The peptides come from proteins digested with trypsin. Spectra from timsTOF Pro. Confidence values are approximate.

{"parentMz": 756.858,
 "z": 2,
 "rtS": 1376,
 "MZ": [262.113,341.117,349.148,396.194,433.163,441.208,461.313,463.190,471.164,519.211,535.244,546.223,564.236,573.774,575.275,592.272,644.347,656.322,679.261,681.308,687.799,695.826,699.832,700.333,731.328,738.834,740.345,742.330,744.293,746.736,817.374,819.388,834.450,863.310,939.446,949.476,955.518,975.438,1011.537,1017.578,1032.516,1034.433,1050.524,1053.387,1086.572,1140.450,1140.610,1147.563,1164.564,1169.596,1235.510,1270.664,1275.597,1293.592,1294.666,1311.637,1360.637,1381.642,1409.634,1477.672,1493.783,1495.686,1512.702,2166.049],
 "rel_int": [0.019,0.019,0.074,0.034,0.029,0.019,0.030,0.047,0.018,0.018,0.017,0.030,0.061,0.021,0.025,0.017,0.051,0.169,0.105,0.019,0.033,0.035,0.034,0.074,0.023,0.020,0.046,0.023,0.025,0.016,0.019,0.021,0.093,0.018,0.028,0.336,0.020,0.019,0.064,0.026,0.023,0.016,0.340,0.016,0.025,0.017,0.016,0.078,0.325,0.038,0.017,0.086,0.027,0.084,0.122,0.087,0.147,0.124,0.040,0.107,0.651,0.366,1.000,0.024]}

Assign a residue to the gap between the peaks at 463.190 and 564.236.
The peaks are 101.046 apart, matching threonine (T) with residue mass 101.048.

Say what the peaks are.
349.148 → b3
463.190 → b4
546.223 → b5-H2O
564.236 → b5
656.322 → y12++
679.261 → b6
699.832 → y13++
834.450 → y8
863.310 → b8-H2O
949.476 → y9
1032.516 → y10-H2O
1050.524 → y10
1164.564 → y11
1235.510 → b12-H2O
1311.637 → y12
1381.642 → y13-NH3
1512.702 → p

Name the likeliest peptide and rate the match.
#1 NSFNTDSDTASIIK | secure

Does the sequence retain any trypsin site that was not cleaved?
Missed cleavages: none.

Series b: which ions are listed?
b3, b4, b5 and b6.

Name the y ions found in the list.
y8, y9, y10, y11, y12 and y13.

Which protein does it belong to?
UTP--glucose-1-phosphate uridylyltransferase (PDIGIT_LOCUS7501, A0A9W4UDY4), residues 175 to 188.